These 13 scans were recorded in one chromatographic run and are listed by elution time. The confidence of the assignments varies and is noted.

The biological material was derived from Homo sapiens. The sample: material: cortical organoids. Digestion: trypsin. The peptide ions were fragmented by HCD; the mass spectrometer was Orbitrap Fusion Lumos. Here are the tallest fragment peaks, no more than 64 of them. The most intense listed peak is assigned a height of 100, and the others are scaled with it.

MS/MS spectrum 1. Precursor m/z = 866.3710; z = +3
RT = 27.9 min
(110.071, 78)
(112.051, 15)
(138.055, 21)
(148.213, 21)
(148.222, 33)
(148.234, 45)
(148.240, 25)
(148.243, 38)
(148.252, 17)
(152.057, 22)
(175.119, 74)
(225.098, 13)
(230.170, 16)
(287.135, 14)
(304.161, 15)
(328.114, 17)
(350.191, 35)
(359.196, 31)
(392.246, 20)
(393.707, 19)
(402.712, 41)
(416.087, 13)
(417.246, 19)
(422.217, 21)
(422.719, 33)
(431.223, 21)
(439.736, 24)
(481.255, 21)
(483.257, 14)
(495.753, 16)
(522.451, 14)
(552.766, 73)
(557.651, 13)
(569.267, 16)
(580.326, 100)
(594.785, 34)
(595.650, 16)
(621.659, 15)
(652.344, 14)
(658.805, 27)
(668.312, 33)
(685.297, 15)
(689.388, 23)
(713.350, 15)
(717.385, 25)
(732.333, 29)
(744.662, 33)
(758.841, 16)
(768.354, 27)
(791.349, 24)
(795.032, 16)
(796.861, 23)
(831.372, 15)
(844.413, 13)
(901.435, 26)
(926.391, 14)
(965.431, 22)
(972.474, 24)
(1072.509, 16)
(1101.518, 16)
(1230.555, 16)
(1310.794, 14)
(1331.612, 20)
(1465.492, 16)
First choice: (+304.21)-STSHSGQDTEEAGSS(+79.97)M(+15.99)STLER
P(correct): 0.25
Competing matches: (+304.21)-STSHSGQDTEEAGS(+79.97)SM(+15.99)STLER (0.25); (+304.21)-STSHSGQDTEEAGSSM(+15.99)S(+79.97)TLER (0.25); (+304.21)-STSHSGQDTEEAGSSM(+15.99)ST(+79.97)LER (0.20)
Peaks accounted for, assuming the first: 175.119 is y(1), 304.161 is y(2), 417.246 is y(3), 392.246 is b(1), 580.326 is b(3), 717.385 is b(4), 359.196 is b(4)++, 402.712 is b(5)++, 431.223 is b(6)++, 552.766 is b(8)++, 732.333 is b(11)++, 287.135 is y(2)-NH3, 965.431 is y(9)-H3PO4, 350.191 is b(4)-H2O++, 393.707 is b(5)-H2O++, 422.217 is b(6)-H2O++, 972.474 is b(7)-NH3, 658.805 is b(10)-H2O++, 758.841 is b(12)-H2O++, 689.388 is a(4), 225.098 is internal SH, 110.071 is immonium H

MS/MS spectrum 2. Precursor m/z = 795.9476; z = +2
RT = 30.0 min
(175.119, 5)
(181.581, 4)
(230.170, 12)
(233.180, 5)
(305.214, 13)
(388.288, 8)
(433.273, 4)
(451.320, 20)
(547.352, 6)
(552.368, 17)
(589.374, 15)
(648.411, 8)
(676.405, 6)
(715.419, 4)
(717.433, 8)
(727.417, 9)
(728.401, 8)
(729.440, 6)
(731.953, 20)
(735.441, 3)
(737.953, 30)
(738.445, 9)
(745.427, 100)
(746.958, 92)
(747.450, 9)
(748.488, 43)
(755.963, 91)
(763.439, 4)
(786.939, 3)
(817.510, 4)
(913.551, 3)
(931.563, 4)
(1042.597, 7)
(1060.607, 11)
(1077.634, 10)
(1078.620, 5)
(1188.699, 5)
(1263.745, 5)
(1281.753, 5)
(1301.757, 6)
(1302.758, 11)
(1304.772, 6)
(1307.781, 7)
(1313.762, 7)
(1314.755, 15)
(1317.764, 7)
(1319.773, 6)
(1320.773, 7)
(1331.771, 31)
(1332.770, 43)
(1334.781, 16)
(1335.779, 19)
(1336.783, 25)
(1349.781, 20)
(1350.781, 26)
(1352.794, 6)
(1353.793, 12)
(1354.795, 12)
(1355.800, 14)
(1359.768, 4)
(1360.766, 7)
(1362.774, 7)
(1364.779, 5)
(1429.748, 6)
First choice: (+304.21)-QRSS(+79.97)PVTK(+304.21)
P(correct): 0.98
Peaks accounted for: 451.320 is y(1), 552.368 is y(2), 748.488 is y(4), 433.273 is b(1), 589.374 is b(2), 676.405 is b(3), 817.510 is y(5)-H3PO4, 745.427 is b(4)-H3PO4, 1042.597 is b(7)-H3PO4, 648.411 is a(3), 746.958 is precursor-H3PO4++, 786.939 is precursor-H2O++, 305.214 is cleaved tag

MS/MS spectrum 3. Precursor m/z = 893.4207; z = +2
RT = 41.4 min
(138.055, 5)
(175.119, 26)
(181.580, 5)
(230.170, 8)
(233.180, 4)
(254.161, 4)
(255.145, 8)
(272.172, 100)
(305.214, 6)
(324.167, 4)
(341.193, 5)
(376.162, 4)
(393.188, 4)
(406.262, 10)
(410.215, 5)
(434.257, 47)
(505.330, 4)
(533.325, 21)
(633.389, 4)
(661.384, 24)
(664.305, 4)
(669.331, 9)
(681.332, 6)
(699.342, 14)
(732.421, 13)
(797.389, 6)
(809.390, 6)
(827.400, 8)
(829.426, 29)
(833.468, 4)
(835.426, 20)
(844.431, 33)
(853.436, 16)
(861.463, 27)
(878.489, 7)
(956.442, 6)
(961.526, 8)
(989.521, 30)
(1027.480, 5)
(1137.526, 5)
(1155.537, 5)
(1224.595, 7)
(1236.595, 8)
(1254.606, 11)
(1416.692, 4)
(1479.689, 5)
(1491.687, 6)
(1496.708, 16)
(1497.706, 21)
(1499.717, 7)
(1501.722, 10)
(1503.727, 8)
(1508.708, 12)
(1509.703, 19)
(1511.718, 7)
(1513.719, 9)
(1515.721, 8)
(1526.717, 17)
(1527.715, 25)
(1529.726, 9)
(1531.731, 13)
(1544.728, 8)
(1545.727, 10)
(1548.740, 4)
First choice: (+304.21)-EVQAEQPSSSS(+79.97)PR
P(correct): 0.95
Peaks accounted for: 175.119 is y(1), 272.172 is y(2), 434.257 is b(1), 533.325 is b(2), 661.384 is b(3), 732.421 is b(4), 861.463 is b(5), 989.521 is b(6), 254.161 is y(2)-H2O, 255.145 is y(2)-NH3, 341.193 is y(3)-H3PO4, 699.342 is y(7)-H3PO4, 827.400 is y(8)-H3PO4, 956.442 is y(9)-H3PO4, 1027.480 is y(10)-H3PO4, 1155.537 is y(11)-H3PO4, 1254.606 is y(12)-H3PO4, 1416.692 is b(11)-H3PO4, 406.262 is a(1), 505.330 is a(2), 633.389 is a(3), 833.468 is a(5), 961.526 is a(6), 844.431 is precursor-H3PO4++, 305.214 is cleaved tag

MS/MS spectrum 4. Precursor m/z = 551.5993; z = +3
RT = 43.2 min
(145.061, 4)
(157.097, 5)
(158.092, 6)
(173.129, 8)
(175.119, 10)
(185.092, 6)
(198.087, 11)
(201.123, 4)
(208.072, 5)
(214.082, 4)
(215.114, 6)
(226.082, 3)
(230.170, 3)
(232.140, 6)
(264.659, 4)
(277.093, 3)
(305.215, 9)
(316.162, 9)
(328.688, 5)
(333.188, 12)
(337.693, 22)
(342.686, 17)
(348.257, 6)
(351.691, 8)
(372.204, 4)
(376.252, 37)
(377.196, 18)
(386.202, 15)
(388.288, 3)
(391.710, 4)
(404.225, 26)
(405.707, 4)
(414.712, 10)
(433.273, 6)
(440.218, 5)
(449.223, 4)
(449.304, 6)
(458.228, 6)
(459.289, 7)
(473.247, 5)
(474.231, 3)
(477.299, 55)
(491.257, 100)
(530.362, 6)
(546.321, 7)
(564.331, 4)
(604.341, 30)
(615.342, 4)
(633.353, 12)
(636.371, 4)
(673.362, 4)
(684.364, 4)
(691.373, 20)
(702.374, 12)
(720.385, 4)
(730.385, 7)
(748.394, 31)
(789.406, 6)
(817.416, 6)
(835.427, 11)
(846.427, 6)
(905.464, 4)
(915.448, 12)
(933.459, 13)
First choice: (+304.21)-ATSS(+79.97)SSGSLSATGR
P(correct): 0.55
Competing matches: (+304.21)-ATSSS(+79.97)SGSLSATGR (0.35)
Peaks accounted for, assuming the first: 175.119 is y(1), 232.140 is y(2), 333.188 is y(3), 404.225 is y(4), 491.257 is y(5), 604.341 is y(6), 691.373 is y(7), 748.394 is y(8), 835.427 is y(9), 376.252 is b(1), 477.299 is b(2), 564.331 is b(3), 158.092 is y(1)-NH3, 215.114 is y(2)-NH3, 316.162 is y(3)-NH3, 473.247 is y(5)-H2O, 474.231 is y(5)-NH3, 673.362 is y(7)-H2O, 730.385 is y(8)-H2O, 817.416 is y(9)-H2O, 459.289 is b(2)-H2O, 546.321 is b(3)-H2O, 633.353 is b(4)-H3PO4, 720.385 is b(5)-H3PO4, 348.257 is a(1), 449.304 is a(2), 145.061 is internal SG, 173.129 is internal SL-CO, 201.123 is internal SL, 305.215 is cleaved tag

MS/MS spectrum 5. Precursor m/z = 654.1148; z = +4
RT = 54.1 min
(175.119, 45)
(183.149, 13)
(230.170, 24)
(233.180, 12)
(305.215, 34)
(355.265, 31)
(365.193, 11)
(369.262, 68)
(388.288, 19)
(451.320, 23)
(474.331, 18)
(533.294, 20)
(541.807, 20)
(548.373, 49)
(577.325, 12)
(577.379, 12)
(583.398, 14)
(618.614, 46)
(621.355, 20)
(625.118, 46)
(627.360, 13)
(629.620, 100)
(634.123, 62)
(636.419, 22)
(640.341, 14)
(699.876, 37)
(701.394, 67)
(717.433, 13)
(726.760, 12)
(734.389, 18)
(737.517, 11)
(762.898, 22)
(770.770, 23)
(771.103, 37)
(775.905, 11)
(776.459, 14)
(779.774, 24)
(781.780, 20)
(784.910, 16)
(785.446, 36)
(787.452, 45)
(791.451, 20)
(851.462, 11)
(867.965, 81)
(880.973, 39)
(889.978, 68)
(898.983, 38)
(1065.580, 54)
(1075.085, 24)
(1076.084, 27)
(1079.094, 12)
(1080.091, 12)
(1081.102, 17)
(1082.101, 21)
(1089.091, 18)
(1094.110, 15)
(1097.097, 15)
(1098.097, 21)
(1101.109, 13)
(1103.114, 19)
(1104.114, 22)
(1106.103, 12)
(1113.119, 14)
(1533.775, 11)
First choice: (+304.21)-K(+304.21)PLTS(+79.97)SSAAPQRPISTQR
P(correct): 0.80
Competing matches: (+304.21)-K(+304.21)PLT(+79.97)SSSAAPQRPISTQR (0.10)
Peaks accounted for, assuming the first: 175.119 is y(1), 701.394 is y(6), 541.807 is y(9)++, 577.325 is y(10)++, 699.876 is y(13)++, 737.517 is b(1), 369.262 is b(1)++, 474.331 is b(3)++, 1065.580 is y(9)-NH3, 533.294 is y(9)-NH3++, 734.389 is y(14)-H3PO4++, 784.910 is y(15)-H3PO4++, 889.978 is y(17)-H3PO4++, 717.433 is b(9)-H3PO4++, 1097.097 is b(15)-NH3++, 629.620 is precursor-H3PO4++++, 305.215 is cleaved tag

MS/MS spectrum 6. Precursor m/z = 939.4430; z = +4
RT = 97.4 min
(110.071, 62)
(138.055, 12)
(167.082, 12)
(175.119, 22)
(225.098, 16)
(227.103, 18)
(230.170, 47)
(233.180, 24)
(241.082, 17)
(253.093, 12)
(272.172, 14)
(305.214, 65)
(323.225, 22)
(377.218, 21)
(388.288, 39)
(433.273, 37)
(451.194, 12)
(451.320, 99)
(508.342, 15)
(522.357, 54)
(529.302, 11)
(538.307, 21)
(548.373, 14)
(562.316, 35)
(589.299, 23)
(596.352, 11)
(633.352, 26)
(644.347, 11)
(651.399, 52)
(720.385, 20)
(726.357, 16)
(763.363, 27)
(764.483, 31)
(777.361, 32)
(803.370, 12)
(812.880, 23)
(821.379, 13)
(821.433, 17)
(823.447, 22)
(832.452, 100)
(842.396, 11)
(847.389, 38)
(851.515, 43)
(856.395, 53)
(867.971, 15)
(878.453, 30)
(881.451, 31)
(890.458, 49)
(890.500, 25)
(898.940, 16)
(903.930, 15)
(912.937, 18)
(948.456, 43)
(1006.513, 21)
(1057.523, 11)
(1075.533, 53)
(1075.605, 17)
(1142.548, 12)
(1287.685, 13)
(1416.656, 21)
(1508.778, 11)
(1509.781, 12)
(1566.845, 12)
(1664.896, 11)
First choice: (+304.21)-QEASTGQS(+79.97)PEDHASLAPPLS(+79.97)PDHSSLEAK(+304.21)
P(correct): 0.99
Peaks accounted for: 451.320 is y(1), 522.357 is y(2), 651.399 is y(3), 764.483 is y(4), 851.515 is y(5), 1075.605 is y(7), 538.307 is y(7)++, 1287.685 is y(9), 644.347 is y(9)++, 433.273 is b(1), 562.316 is b(2), 633.352 is b(3), 720.385 is b(4), 821.433 is b(5), 878.453 is b(6), 1006.513 is b(7), 529.302 is y(7)-H2O++, 1566.845 is y(12)-H3PO4, 832.452 is y(13)-H3PO4++, 867.971 is y(14)-H3PO4++, 1075.533 is b(8)-H3PO4, 1416.656 is b(11)-H3PO4, 777.361 is b(12)-H3PO4++, 812.880 is b(13)-H3PO4++, 856.395 is b(14)-H3PO4++, 912.937 is b(15)-H3PO4++, 948.456 is b(16)-H3PO4++, 225.098 is internal HS, 227.103 is internal PE, 253.093 is internal DH, 110.071 is immonium H, 305.214 is cleaved tag

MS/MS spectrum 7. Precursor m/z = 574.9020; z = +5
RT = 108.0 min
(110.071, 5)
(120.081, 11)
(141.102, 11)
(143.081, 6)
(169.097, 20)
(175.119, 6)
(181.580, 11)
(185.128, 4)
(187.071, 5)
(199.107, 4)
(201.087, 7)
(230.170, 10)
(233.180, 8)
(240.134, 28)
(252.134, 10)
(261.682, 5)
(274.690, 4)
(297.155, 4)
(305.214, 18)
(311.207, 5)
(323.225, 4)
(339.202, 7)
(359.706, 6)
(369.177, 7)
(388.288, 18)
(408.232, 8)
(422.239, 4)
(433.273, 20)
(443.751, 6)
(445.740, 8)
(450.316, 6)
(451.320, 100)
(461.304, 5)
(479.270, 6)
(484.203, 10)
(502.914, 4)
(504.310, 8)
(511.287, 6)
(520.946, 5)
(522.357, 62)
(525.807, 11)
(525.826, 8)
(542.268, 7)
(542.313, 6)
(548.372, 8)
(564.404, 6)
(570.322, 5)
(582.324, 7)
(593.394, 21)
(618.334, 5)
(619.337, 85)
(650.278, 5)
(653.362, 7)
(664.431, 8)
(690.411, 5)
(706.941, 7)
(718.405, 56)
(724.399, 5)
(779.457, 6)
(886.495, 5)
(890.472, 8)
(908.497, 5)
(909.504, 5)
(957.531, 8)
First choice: (+304.21)-QADVPAAVT(+79.97)AAAATTPAAEDAAAK(+304.21)
P(correct): 0.55
Competing matches: (+304.21)-QADVPAAVTAAAATT(+79.97)PAAEDAAAK(+304.21) (0.35); (+304.21)-QADVPAAVTAAAAT(+79.97)TPAAEDAAAK(+304.21) (0.10)
Peaks accounted for, assuming the first: 451.320 is y(1), 522.357 is y(2), 261.682 is y(2)++, 593.394 is y(3), 664.431 is y(4), 779.457 is y(5), 908.497 is y(6), 433.273 is b(1), 504.310 is b(2), 619.337 is b(3), 718.405 is b(4), 886.495 is b(6), 957.531 is b(7), 690.411 is a(4), 141.102 is internal PA-CO, 143.081 is internal AA, 169.097 is internal PA, 187.071 is internal AD, 199.107 is internal TP, 201.087 is internal AE, 240.134 is internal PAA, 339.202 is internal VPAA, 369.177 is internal PAAE, 484.203 is internal PAAED, 305.214 is cleaved tag, 909.504 is y(6) isotope

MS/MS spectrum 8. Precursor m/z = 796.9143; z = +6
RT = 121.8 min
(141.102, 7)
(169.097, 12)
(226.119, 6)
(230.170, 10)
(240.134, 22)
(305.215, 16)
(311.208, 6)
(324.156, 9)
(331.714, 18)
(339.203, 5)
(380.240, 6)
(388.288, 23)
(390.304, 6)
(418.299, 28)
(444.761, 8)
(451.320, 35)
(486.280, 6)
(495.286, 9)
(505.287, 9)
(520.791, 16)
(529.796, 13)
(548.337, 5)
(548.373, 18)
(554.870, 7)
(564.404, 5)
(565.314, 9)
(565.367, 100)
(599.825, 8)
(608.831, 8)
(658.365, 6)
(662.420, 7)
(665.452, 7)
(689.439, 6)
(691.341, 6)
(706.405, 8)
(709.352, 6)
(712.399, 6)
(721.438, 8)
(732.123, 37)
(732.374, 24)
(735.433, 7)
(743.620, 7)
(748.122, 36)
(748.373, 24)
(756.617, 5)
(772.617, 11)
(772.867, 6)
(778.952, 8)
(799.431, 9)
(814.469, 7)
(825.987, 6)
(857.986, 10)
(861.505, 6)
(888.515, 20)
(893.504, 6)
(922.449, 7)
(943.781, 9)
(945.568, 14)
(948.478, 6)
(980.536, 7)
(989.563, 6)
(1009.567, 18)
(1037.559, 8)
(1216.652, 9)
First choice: (+304.21)-IFPPETS(+79.97)ASVAATPPPSTASAPAAVNSSASADK(+304.21)PLSNM(+15.99)K(+304.21)
P(correct): 0.85
Competing matches: something else (0.15)
Peaks accounted for: 451.320 is y(1), 712.399 is y(3), 799.431 is y(4), 1009.567 is y(6), 505.287 is y(6)++, 721.438 is y(7)++, 778.952 is y(8)++, 814.469 is y(9)++, 857.986 is y(10)++, 893.504 is y(11)++, 980.536 is y(13)++, 1037.559 is y(14)++, 418.299 is b(1), 565.367 is b(2), 662.420 is b(3), 888.515 is b(5), 989.563 is b(6), 735.433 is y(4)-CH4SO, 945.568 is y(6)-CH4SO, 689.439 is y(7)-CH4SO++, 825.987 is y(10)-CH4SO++, 861.505 is y(11)-CH4SO++, 1216.652 is b(9)-H3PO4, 390.304 is a(1), 240.134 is internal APA, 324.156 is internal PPE, 339.203 is internal PAAV, 706.405 is internal SADK(+304.21), 305.215 is cleaved tag

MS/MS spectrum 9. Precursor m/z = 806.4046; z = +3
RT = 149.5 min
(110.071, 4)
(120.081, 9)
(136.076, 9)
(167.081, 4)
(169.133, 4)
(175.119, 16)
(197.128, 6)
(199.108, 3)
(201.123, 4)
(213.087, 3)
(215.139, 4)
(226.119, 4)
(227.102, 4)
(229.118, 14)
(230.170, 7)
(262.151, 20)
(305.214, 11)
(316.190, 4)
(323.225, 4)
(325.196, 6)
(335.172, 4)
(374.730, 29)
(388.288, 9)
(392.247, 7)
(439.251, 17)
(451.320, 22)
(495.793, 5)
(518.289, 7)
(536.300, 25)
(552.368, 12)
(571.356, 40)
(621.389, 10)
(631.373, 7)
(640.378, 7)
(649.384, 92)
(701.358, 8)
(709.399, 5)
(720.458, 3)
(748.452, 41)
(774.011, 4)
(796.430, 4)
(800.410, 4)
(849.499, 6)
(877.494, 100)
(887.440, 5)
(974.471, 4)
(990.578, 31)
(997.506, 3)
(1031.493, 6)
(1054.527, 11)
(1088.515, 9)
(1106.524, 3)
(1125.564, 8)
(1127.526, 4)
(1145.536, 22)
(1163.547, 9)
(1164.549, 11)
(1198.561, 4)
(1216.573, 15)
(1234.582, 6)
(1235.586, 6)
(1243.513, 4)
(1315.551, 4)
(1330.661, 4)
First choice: (+304.21)-SGSIVELIAGGGSSC(+57.02)S(+79.97)PVLSR
P(correct): 0.99
Peaks accounted for: 175.119 is y(1), 262.151 is y(2), 571.356 is y(5), 1243.513 is y(12), 392.247 is b(1), 536.300 is b(3), 649.384 is b(4), 748.452 is b(5), 877.494 is b(6), 990.578 is b(7), 640.378 is y(6)-H3PO4, 887.440 is y(8)-H3PO4, 974.471 is y(9)-H3PO4, 1031.493 is y(10)-H3PO4, 1088.515 is y(11)-H3PO4, 1145.536 is y(12)-H3PO4, 1216.573 is y(13)-H3PO4, 518.289 is b(3)-H2O, 631.373 is b(4)-H2O, 621.389 is a(4), 720.458 is a(5), 849.499 is a(6), 800.410 is precursor-H2O+++, 169.133 is internal PV-CO, 197.128 is internal PV, 201.123 is internal SI, 229.118 is internal VE, 305.214 is cleaved tag

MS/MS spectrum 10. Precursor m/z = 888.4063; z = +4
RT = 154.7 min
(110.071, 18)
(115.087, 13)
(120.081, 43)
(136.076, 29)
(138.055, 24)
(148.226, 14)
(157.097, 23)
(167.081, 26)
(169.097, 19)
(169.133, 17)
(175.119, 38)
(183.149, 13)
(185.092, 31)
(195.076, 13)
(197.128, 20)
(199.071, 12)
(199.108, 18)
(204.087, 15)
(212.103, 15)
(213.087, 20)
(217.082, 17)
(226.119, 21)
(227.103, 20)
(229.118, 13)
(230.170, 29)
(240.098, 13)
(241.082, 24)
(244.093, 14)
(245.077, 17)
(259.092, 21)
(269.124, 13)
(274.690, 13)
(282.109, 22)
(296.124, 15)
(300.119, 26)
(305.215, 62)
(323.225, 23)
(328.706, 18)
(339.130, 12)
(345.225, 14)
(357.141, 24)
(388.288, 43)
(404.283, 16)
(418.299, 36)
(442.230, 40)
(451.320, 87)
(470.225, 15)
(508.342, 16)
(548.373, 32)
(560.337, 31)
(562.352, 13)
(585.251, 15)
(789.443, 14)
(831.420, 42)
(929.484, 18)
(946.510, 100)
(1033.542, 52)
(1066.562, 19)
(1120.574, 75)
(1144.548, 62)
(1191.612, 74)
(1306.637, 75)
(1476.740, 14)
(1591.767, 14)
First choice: (+304.21)-ATT(+79.97)PQLT(+79.97)DVSEDLDQQSLPSEPEETLSR
P(correct): 0.20
Competing matches: (+304.21)-ATT(+79.97)PQLTDVS(+79.97)EDLDQQSLPSEPEETLSR (0.15); (+304.21)-ATT(+79.97)PQLTDVSEDLDQQS(+79.97)LPSEPEETLSR (0.10); something else (0.55)
Peaks accounted for, assuming the first: 175.119 is y(1), 831.420 is y(7), 1144.548 is y(10), 560.337 is b(3)-H3PO4, 305.215 is cleaved tag

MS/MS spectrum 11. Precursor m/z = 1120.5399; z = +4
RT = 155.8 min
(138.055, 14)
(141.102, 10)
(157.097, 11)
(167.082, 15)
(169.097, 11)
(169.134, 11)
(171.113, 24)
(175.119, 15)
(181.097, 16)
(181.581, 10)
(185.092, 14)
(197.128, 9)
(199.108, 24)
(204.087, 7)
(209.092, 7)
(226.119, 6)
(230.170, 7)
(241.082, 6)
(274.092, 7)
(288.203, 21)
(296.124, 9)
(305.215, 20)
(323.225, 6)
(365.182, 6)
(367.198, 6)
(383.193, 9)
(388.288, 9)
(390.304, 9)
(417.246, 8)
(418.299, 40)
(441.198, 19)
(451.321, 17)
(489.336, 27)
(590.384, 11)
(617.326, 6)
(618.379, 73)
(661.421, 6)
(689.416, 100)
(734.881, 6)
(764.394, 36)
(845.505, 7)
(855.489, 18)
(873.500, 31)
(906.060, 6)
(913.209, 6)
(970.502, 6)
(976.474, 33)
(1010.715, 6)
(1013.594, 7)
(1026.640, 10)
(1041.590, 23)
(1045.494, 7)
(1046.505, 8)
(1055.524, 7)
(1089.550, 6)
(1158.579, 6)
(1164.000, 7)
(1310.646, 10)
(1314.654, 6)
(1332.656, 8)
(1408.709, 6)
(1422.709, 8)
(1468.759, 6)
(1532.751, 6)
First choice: (+304.21)-LAEAPSPAPTPSPTPVEDLGPQTSTS(+79.97)PGRLS(+79.97)PDFAEELR
P(correct): 0.25
Competing matches: (+304.21)-LAEAPSPAPTPS(+79.97)PTPVEDLGPQTSTSPGRLS(+79.97)PDFAEELR (0.20); (+304.21)-LAEAPSPAPT(+79.97)PSPTPVEDLGPQTSTSPGRLS(+79.97)PDFAEELR (0.20); (+304.21)-LAEAPSPAPTPSPT(+79.97)PVEDLGPQTSTSPGRLS(+79.97)PDFAEELR (0.15); something else (0.20)
Peaks accounted for, assuming the first: 175.119 is y(1), 288.203 is y(2), 417.246 is y(3), 617.326 is y(5), 764.394 is y(6), 976.474 is y(8), 418.299 is b(1), 489.336 is b(2), 618.379 is b(3), 689.416 is b(4), 873.500 is b(6), 1041.590 is b(8), 1045.494 is y(9)-H3PO4, 1158.579 is y(10)-H3PO4, 1468.759 is y(13)-H3PO4, 734.881 is y(13)-H3PO4++, 855.489 is b(6)-H2O, 390.304 is a(1), 590.384 is a(3), 661.421 is a(4), 845.505 is a(6), 1013.594 is a(8), 141.102 is internal AP-CO, 157.097 is internal PS-CO, 167.082 is internal PS-H2O, 169.097 is internal AP, 169.134 is internal PV-CO, 171.113 is internal LG, 181.097 is internal PT-H2O, 185.092 is internal PS, 197.128 is internal PV, 199.108 is internal PT, 226.119 is internal PQ, 367.198 is internal PAPT, 383.193 is internal PTPS, 441.198 is internal PVED, 305.215 is cleaved tag, 1046.505 is y(9)-H3PO4 isotope

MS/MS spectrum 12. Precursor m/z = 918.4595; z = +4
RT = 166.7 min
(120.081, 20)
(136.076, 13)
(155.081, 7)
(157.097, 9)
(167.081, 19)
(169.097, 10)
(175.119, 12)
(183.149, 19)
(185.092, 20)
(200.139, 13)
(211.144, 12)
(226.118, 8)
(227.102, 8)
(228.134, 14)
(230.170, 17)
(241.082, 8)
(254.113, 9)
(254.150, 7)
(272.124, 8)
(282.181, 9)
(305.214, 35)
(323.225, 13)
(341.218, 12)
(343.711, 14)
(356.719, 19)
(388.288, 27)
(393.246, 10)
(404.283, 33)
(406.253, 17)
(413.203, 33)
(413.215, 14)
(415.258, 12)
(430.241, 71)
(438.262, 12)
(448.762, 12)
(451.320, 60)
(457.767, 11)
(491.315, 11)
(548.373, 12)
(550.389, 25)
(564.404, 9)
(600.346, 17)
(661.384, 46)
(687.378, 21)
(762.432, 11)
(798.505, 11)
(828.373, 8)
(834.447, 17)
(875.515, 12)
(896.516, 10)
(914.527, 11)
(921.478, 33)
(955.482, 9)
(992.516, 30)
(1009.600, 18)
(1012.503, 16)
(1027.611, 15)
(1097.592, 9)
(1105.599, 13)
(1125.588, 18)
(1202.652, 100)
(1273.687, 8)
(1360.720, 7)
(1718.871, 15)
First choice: (+304.21)-VSTS(+79.97)PVGLPSIDPSGSSPSSSSAPLASFSGIPGTR
P(correct): 0.75
Competing matches: (+304.21)-VST(+79.97)SPVGLPSIDPSGSSPSSSSAPLASFSGIPGTR (0.25)
Peaks accounted for, assuming the first: 175.119 is y(1), 430.241 is y(4), 600.346 is y(6), 687.378 is y(7), 834.447 is y(8), 921.478 is y(9), 992.516 is y(10), 1105.599 is y(11), 1202.652 is y(12), 1273.687 is y(13), 1360.720 is y(14), 1718.871 is y(18), 404.283 is b(1), 491.315 is b(2), 955.482 is b(6), 1012.503 is b(7), 1125.588 is b(8), 413.215 is y(4)-NH3, 661.384 is b(4)-H3PO4, 914.527 is b(7)-H3PO4, 1027.611 is b(8)-H3PO4, 1097.592 is a(8), 155.081 is internal PG, 157.097 is internal VG, 167.081 is internal PS-H2O, 169.097 is internal AP, 183.149 is internal LP-CO, 185.092 is internal PS, 211.144 is internal LP, 254.113 is internal SSP-H2O, 254.150 is internal PVG, 272.124 is internal SSP, 282.181 is internal APL, 413.203 is internal PSID, 120.081 is immonium F, 305.214 is cleaved tag

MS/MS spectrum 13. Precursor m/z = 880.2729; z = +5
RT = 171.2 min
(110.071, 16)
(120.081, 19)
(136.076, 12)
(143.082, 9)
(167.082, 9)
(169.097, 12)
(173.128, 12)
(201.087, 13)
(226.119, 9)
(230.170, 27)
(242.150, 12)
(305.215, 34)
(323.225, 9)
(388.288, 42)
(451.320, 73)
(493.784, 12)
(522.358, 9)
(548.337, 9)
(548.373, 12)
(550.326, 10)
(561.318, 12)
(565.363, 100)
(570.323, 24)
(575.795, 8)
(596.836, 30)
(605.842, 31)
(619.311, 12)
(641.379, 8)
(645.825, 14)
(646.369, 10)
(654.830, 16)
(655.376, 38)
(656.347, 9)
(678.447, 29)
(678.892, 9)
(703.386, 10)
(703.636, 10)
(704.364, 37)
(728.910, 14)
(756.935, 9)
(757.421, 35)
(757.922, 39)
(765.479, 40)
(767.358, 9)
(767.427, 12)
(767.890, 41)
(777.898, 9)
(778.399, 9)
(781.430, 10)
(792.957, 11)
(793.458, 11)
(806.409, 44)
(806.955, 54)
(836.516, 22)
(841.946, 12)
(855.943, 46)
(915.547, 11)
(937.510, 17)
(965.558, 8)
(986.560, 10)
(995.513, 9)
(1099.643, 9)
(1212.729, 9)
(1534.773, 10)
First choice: (+304.21)-ILS(+79.97)DVTHSAVFGVPASK(+304.21)S(+79.97)TQLLQAAAAEASLNK(+304.21)
P(correct): 0.30
Competing matches: (+304.21)-ILS(+79.97)DVTHSAVFGVPAS(+79.97)K(+304.21)STQLLQAAAAEASLNK(+304.21) (0.30); (+304.21)-ILS(+79.97)DVTHSAVFGVPASK(+304.21)ST(+79.97)QLLQAAAAEASLNK(+304.21) (0.20); something else (0.20)
Peaks accounted for, assuming the first: 451.320 is y(1), 565.363 is y(2), 678.447 is y(3), 765.479 is y(4), 836.516 is y(5), 965.558 is y(6), 575.795 is b(7)++, 619.311 is b(8)++, 654.830 is b(9)++, 704.364 is b(10)++, 777.898 is b(11)++, 806.409 is b(12)++, 855.943 is b(13)++, 548.337 is y(2)-NH3, 793.458 is y(13)-H2O++, 915.547 is b(6)-H3PO4, 995.513 is b(6)-H2O, 570.323 is b(8)-H3PO4++, 605.842 is b(9)-H3PO4++, 645.825 is b(9)-H2O++, 655.376 is b(10)-H3PO4++, 728.910 is b(11)-H3PO4++, 757.421 is b(12)-H3PO4++, 806.955 is b(13)-H3PO4++, 143.082 is internal AA, 169.097 is internal PA, 201.087 is internal AE, 242.150 is internal QL, 110.071 is immonium H, 120.081 is immonium F, 305.215 is cleaved tag, 757.922 is b(12)-H3PO4++ isotope, 778.399 is b(11)++ isotope